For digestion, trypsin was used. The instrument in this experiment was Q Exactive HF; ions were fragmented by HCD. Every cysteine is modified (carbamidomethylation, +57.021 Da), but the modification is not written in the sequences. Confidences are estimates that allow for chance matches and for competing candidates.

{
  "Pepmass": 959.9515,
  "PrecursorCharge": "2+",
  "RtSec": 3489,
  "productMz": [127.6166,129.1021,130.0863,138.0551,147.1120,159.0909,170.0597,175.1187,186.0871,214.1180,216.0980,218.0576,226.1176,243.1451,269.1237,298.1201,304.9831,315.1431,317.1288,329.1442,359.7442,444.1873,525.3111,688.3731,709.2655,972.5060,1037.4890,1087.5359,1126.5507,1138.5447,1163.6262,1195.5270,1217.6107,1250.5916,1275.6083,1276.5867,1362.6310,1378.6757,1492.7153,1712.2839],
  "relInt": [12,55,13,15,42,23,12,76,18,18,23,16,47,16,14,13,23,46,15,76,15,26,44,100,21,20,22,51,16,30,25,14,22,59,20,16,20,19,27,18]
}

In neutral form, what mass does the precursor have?
1917.888 Da. Working: subtract the proton mass 1.00728 from the m/z, then multiply by 2.

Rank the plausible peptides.
1. WQEISHTFSDYPPGVR [99%]

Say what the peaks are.
175.12 (y1) | 525.31 (y5) | 688.37 (y6) | 1037.49 (y9) | 1138.54 (y10) | 1275.61 (y11) | 1362.63 (y12) | 315.14 (b2) | 444.19 (b3) | 298.12 (b2-NH3) | 159.09 (W immonium)

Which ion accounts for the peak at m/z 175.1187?
The signal at m/z 175.1187 corresponds to y1, namely the last residue (R), charge 1+.